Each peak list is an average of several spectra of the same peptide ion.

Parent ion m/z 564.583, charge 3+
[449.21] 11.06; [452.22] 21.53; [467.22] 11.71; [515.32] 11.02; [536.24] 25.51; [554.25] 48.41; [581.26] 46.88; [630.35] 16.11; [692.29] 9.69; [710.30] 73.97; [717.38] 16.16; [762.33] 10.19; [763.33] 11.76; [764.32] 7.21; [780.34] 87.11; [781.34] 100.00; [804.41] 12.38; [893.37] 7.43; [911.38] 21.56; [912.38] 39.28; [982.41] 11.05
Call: DHTLSPEMAEEYNR (0.98)
Mods: none | Calculated mass: 1690.7257 Da | Order taken from the database: D1-L4, P6-E7, Y12-R14
What each peak is: 449.21 b4-18, 452.22 y3, 467.22 b4, 536.24 b5-18, 554.25 b5, 581.26 y4, 692.29 y5-18, 710.30 y5, 762.33 b7-18, 763.33 y6-18, 764.32 y6-18+i, 780.34 b7, 781.34 y6, 893.37 b8-18, 911.38 b8, 912.38 y7, 982.41 b9

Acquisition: Organism: Zea mays. The technique used to fragment the peptides was CID.